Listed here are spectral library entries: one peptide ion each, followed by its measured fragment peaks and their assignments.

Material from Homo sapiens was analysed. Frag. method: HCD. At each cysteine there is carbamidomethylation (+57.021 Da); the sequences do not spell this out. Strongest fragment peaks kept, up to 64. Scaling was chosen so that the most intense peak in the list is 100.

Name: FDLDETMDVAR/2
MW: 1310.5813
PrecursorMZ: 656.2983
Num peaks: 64
110.07 11
120.08 55 F immonium
129.10 12
147.11 7
175.12 12 y1
186.06 14
201.12 9 int DL-CO
217.10 14
229.12 15 int DL
235.11 37 a2
240.13 6
245.08 6 int DE
246.16 21 y2
258.10 7
261.16 10
263.10 95 b2
275.13 18
318.65 6
344.14 6 int DLD
345.22 15 y3
358.16 5 int LDE
376.19 18 b3
397.69 6
460.25 24 y4
473.20 6 b4-H2O
491.21 26 b4
507.17 6
508.78 7
516.25 11 y9-H2O^2+
525.25 24 y9^2+
526.23 8
564.32 9
590.26 9
591.29 38 y5
592.29 9
611.29 11
620.25 10 b5
636.30 6
638.29 6
646.80 13
647.30 21 parent-H2O^2+
651.00 11
651.33 15
651.66 8
677.40 5
692.34 75 y6
695.30 11
731.85 6
732.36 6
768.43 7
790.48 5
794.37 13
796.36 5
803.37 7 y7-H2O
805.38 7
817.11 5
821.38 59 y7
838.94 9
907.46 9
918.55 6
936.41 100 y8
1049.50 60 y9
1094.52 8
1164.52 18 y10
Confidence in the match: 99%